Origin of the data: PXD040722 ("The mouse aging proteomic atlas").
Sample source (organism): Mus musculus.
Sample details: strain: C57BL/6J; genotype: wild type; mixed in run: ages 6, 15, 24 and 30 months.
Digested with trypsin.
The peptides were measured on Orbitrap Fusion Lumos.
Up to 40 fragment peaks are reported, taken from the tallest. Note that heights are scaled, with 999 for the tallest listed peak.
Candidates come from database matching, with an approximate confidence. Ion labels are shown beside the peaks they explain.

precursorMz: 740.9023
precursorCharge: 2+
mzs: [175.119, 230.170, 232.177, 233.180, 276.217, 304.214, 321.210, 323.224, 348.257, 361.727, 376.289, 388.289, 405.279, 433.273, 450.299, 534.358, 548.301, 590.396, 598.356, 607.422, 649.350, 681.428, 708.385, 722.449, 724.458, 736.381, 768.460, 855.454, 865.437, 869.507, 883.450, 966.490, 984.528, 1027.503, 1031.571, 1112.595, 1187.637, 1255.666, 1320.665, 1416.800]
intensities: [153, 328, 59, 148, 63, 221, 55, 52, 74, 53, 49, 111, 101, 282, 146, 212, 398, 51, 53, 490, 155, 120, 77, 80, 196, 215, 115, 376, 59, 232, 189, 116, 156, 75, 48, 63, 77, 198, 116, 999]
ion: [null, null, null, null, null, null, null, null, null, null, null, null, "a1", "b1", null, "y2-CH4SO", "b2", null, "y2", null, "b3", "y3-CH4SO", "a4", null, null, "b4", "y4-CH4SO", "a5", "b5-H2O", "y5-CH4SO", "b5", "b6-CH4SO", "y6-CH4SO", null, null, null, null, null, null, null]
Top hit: [+304.2071]-QDTSFM[+15.9949]K[+304.2071] 99%
Mods: a TMTpro tag on the N-terminus, oxidation on M6 and a TMTpro tag on K7 | Elemental formula: C52[13C]14H107N11[15N]4O20S | Calculated monoisotopic mass: 1479.7889 Da | Precursor mass error: +0.8 ppm | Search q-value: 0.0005 | Order not fixed by the main ion series: M6-K7